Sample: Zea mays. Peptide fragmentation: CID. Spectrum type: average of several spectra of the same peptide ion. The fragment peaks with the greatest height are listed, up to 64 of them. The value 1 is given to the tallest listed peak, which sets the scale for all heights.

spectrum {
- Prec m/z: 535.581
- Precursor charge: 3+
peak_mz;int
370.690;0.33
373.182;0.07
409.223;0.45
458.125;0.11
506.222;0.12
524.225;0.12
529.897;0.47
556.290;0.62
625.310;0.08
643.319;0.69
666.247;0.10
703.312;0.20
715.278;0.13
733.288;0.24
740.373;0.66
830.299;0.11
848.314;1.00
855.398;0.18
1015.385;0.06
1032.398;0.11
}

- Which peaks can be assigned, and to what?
  409.22 = y3, 556.29 = y4, 643.32 = y5, 740.37 = y6, 370.69 = y6++, 855.40 = y7, 703.31 = y11++, 625.31 = y5-H2O, 458.13 = b4-NH3, 733.29 = b6-NH3, 848.31 = b7-NH3, 1032.40 = b9-NH3, 529.90 = precursor-NH3+++, 506.22 = internal DKFD

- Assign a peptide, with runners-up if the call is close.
  1. QAC(cam)DKFDPSFHPR	99%